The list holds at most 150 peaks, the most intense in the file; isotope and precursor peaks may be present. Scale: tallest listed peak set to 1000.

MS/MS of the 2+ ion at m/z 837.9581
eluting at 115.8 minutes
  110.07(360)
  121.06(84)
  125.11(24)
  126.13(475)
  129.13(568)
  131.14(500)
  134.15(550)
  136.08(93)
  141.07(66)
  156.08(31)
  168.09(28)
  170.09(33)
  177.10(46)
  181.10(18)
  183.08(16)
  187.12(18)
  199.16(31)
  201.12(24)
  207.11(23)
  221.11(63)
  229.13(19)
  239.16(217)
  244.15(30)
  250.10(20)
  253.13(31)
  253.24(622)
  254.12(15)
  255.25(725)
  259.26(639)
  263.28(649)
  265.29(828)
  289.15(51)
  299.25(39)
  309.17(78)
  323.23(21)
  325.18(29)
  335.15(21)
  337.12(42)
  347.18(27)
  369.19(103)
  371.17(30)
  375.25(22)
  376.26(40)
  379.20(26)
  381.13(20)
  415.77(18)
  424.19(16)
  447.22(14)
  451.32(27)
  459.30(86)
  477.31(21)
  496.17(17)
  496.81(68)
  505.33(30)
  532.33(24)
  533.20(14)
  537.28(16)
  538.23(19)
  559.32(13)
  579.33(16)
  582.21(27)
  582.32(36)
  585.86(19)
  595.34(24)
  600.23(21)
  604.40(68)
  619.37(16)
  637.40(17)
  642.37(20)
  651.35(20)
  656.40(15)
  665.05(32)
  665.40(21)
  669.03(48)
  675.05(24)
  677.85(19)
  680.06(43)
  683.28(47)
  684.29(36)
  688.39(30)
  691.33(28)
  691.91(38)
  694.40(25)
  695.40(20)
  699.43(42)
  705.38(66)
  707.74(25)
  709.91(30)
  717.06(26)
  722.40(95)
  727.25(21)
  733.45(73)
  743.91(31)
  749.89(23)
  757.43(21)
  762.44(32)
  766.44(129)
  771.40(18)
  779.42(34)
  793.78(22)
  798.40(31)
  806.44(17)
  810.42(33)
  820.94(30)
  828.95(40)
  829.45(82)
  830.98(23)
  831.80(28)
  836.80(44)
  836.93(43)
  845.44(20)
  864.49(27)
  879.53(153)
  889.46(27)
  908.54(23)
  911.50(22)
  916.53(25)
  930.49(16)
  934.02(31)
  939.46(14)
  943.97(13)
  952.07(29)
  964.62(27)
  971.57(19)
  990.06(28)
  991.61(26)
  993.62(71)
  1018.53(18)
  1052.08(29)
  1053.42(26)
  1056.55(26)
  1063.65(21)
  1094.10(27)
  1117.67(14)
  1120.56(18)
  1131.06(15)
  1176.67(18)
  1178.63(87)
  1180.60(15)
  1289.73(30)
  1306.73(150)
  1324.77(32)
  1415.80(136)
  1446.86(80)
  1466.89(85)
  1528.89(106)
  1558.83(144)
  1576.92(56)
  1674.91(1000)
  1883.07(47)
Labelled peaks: 1674.91 (p+) | 129.13 (reporter) | 134.15 (reporter) | 131.14 (reporter) | 126.13 (reporter) | 110.07 (immonium H) | 879.53 (b6+) | 1306.73 (b10+) | 766.44 (b5+) | 369.19 (y3+) | 722.40 (b11++) | 459.30 (b2-H2O+) | 829.45 (p-NH3++) | 828.95 (p-H2O++) | 376.26 (b1+) | 779.42 (b12++) | 1289.73 (b10-NH3+) | 1056.55 (y9+) | 1063.65 (b8+) | 477.31 (b2+) | 619.37 (b4+) | 1180.60 (y11-H2O+)
Assignment: (tmtpro)-ATAAFILANEHNV, probability 0.40

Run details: Origin (species): Cricetulus griseus. Sample details: run type: fraction series; strain: CHO-K1 GS; material: cells; extract: tryptic peptides, high pH reversed-phase fraction; fraction: fraction 3. Digestion: trypsin. Which instrument? timsTOF Pro.